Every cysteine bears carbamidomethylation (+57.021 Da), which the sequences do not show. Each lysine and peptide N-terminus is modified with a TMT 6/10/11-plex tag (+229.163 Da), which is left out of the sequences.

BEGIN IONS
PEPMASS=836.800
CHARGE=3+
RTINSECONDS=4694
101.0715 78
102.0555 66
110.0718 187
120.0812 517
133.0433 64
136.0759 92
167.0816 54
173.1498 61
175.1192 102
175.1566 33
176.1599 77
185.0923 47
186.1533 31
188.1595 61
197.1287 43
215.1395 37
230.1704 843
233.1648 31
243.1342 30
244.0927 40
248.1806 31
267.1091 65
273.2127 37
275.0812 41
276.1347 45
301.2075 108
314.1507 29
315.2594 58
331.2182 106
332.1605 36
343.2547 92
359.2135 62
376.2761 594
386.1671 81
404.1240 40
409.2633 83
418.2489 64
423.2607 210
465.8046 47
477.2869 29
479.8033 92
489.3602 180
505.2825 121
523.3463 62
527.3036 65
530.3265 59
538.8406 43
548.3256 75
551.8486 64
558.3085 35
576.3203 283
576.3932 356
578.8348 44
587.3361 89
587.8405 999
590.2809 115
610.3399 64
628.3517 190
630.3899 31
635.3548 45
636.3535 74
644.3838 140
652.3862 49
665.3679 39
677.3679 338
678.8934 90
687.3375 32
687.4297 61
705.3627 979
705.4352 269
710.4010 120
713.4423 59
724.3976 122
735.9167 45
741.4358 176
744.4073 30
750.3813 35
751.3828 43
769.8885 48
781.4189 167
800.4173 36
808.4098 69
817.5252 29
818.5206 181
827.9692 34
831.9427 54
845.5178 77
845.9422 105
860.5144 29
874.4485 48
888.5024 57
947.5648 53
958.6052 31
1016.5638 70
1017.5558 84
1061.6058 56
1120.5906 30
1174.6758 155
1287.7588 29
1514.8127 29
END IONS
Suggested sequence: EKEITDLCNELESLK (prob. 99%)
PTMs: only the fixed ones
Molecular formula: C100[13C]12H189N22[15N]3O36S
Explained intensity: 45%
Backbone bonds with an ion: 13 of 14
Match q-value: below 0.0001
Observed mass: 2507.378 Da
Residues whose order the peaks leave open: K2-E3
Peak annotations:
m/z 587.8405: b6^2
m/z 230.1704: whole tag
m/z 376.2761: y1
m/z 576.3932: y3
m/z 705.4352: y4
m/z 423.2607: b3^2
m/z 818.5206: y5
m/z 489.3602: y2
m/z 781.4189: b9^2
m/z 1174.6758: b6
m/z 644.3838: b7^2
m/z 724.3976: b8^2
m/z 331.2182: a1
m/z 845.9422: b10^2
m/z 479.8033: b4^2
m/z 845.5178: b3
m/z 102.0555: immonium E
m/z 133.0433: immonium C(cam)
m/z 359.2135: b1
m/z 687.4297: y4-H2O
m/z 530.3265: b5^2
m/z 1061.6058: y7
m/z 947.5648: y6
m/z 578.8348: b6-H2O^2
m/z 404.1240: int(CNE)
m/z 958.6052: b4
m/z 817.5252: a3
m/z 1287.7588: b7

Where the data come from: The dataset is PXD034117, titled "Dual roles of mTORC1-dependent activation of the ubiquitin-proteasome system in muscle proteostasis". organism=Mus musculus. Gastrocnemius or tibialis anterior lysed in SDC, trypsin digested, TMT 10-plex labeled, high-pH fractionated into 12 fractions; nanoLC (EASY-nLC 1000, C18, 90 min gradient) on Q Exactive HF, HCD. Sample details: material: skeletal muscle. Digestion: trypsin. Data acquired on Q Exactive HF.